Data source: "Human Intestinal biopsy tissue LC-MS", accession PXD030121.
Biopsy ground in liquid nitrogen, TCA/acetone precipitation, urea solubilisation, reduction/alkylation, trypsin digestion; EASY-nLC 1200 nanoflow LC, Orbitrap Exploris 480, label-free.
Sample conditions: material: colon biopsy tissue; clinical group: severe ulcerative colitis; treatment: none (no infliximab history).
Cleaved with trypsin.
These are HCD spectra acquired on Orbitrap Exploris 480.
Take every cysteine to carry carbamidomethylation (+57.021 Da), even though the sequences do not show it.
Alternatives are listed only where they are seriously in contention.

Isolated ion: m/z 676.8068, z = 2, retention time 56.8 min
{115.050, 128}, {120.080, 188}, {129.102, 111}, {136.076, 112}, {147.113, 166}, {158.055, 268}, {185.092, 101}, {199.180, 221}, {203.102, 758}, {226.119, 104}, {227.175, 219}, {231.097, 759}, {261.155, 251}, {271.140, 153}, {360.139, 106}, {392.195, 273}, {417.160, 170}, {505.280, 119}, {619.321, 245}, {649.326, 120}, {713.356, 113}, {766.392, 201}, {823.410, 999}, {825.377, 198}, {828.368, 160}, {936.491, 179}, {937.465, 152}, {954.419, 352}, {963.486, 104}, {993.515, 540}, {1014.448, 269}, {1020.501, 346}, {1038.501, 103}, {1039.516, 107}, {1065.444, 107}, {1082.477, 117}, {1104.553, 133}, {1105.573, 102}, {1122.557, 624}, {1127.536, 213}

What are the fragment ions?
ion	m/z
y1	147.113
y6	825.377
y7	954.419
y8	1082.477
b1	158.055
b2	271.140
y1-H2O	129.102
y8-NH3	1065.444
imm. Y	136.076

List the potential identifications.
[Carbamyl]-NLQEAEEWYK
Conf.: highly likely, 85%
Close rivals: n/a

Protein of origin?
Vimentin (VIM, P08670), residues 283 to 292 (other genes whose proteins hold it: 1).

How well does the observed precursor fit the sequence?
Calc. m/z 676.8095, error -4.0 ppm.

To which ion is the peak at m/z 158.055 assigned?
That's b1 at m/z 158.055, in other words the first residue (N), charge 1+.

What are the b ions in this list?
b1 and b2.